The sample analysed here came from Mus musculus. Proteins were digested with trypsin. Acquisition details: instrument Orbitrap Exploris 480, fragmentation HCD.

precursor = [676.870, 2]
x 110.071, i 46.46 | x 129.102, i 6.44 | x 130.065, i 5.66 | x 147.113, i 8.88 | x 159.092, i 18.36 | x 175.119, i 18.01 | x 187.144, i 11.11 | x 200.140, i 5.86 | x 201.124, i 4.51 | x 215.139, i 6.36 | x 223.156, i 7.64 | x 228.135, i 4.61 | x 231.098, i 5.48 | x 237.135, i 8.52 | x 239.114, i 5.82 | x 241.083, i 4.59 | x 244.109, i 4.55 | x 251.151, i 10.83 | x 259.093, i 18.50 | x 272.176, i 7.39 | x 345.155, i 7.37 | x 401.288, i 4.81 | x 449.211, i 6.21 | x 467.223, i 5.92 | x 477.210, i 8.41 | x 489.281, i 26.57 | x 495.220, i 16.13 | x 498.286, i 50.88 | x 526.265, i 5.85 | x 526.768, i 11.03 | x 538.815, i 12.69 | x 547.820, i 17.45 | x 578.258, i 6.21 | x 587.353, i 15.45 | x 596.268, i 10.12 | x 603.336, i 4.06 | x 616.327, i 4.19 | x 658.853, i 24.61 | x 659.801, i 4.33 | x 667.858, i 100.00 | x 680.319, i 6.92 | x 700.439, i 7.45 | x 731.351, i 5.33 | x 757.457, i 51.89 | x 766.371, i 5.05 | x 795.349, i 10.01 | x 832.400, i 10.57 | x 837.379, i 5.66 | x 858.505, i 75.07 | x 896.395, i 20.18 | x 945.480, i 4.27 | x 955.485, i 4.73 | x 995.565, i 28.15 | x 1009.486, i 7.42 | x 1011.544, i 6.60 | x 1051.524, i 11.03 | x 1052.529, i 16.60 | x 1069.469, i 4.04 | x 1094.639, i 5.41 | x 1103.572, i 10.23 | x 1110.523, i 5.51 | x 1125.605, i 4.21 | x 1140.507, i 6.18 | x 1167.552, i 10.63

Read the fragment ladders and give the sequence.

From precursor m/z 676.870 and charge 2+, the neutral mass comes to 1351.725 Da.

y ladder, read from the C-terminal end, beginning with water plus a proton (19.018):
y1 175.119: +156.101 = R
y3 401.288: +226.169 = possibly L/I + L/I
y? 587.353: +186.065 = possibly W, or A + D, or E + G
y? 700.439: +113.086 = L/I
y? 757.457: +57.018 = G
y? 858.505: +101.048 = T
y? 995.565: +137.060 = H
y? 1094.639: +99.074 = V
Last y ion to whole peptide (MH+): 258.09 = possibly E + E

From a start of one proton (1.007), the b ions read from the N-terminal end:
b2 259.093: +258.086 = possibly E + E
b4 495.220: +236.127 = possibly H + V
b5 596.268: +101.048 = T
b7 766.371: +170.103 = possibly A + V, or G + L/I

Reading, N- to C-terminus: <258.086>VHTGL<186.065><226.169>R (unresolved stretches are given as masses). Each L may be isoleucine.

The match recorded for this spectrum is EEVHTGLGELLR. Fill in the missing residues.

258.086: EE, 258.085 by calculation
186.065: GE, 186.064 by calculation
226.169: LL, 226.168 by calculation
The peptide's calculated mass is 1351.710 Da.

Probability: 90%
Ions assigned:
immonium H: 110.07
y1: 175.12
internal-GLG: 228.14
a2: 231.10
internal-VH: 237.14
internal-HT: 239.11
b2-H2O: 241.08
b2: 259.09
y3: 401.29
a4: 467.22
b4-H2O: 477.21
y9-H2O^2+: 489.28
b4: 495.22
y9^2+: 498.29
y10-H2O^2+: 538.82
y10^2+: 547.82
b5-H2O: 578.26
y5: 587.35
b5: 596.27
y11-H2O^2+: 603.34
prec-H2O^2+: 667.86
y6: 700.44
y7: 757.46
b7: 766.37
y8: 858.51
y9: 995.57
y10: 1094.64